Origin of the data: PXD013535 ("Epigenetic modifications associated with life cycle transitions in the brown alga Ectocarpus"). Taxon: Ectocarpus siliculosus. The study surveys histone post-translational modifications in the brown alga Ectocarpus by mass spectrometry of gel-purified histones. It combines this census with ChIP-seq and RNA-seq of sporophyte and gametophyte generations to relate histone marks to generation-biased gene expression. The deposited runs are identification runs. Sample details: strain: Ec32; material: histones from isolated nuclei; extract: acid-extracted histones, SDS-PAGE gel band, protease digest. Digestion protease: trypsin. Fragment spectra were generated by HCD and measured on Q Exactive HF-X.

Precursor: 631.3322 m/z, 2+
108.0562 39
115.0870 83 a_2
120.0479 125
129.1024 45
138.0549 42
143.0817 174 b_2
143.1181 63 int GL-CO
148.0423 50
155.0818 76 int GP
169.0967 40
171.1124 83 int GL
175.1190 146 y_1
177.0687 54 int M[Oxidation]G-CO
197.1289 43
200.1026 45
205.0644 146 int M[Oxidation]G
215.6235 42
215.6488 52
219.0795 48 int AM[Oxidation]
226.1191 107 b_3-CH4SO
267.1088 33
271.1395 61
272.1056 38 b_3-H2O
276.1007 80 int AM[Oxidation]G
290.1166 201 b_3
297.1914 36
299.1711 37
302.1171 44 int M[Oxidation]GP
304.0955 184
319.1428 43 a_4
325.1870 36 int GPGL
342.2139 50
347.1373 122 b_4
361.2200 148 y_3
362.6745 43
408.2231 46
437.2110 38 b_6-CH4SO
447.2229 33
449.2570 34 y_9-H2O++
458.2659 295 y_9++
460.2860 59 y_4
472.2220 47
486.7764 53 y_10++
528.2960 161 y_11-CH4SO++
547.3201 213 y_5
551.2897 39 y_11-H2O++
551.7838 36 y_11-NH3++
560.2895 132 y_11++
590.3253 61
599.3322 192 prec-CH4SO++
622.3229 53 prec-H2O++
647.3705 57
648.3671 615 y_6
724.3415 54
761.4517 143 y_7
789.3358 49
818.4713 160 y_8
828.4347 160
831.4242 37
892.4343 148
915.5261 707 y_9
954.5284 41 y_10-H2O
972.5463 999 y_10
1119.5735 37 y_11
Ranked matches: {"AAM[Oxidation]GPGLTSVSVR": 0.99}
Molecular formula: C52H92N16O18S
Mass error: +0.2 ppm
Intensity explained: 77%
Cleavages seen: 10 of 12
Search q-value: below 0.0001
Protein: Proteasome subunit alpha type (Esi_0188_0013, D7FPB2)
Protein's organism: Ectocarpus siliculosus
Order not shown by the fragments: S11-V12